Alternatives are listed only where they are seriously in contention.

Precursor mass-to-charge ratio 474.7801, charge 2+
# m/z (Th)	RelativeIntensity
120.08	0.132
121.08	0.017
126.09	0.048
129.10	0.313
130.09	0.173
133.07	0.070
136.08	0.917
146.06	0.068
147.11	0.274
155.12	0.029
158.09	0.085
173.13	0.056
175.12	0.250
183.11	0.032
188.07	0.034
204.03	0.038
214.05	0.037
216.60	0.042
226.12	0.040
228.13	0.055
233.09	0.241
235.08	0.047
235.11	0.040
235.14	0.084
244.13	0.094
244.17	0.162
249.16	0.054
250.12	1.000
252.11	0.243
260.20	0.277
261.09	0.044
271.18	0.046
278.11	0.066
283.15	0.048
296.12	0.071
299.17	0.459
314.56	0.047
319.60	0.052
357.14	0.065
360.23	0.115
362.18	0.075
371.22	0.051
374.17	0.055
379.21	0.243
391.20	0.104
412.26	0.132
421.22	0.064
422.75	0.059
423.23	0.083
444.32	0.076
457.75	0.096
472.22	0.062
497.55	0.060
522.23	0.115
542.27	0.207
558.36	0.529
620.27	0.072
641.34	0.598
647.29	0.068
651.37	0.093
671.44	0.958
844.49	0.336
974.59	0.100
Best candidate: NYLNALLK - confident, 98%
Calculated monoisotopic mass: 947.5440 Da
Mass error: +1.7 ppm
Matched intensity: 53%
Bonds covered: 5 of 7
Source protein: Mitochondrial fission 1 protein (PF3D7_1325600, Q8IE63)
Taxon: Plasmodium falciparum
Measured neutral mass: 947.546 Da
Order not shown by the fragments: N1-Y2, A5-L6
Ions assigned: 129.10 y1-H2O | 130.09 y1-NH3 | 136.08 Y immonium | 147.11 y1 | 228.13 internal LN | 250.12 a2 | 260.20 y2 | 261.09 b2-NH3 | 278.11 b2 | 299.17 internal LNA | 374.17 b3-NH3 | 391.20 b3 | 412.26 internal LNAL | 444.32 y4 | 558.36 y5 | 671.44 y6

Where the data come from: Material from Plasmodium falciparum 3D7 was analysed. Recorded for this sample: strain: 3D7; material: schizont-stage parasites (saponin-lysed infected erythrocytes); treatment: vehicle (DMSO); time: 11 hours labelling, 34 to 45 hours post-invasion; medium: RPMI 1640 with Albumax II; extract: YnMyr-labelled proteins, neutravidin enriched. The digest was prepared with trypsin. The instrument used was Q Exactive.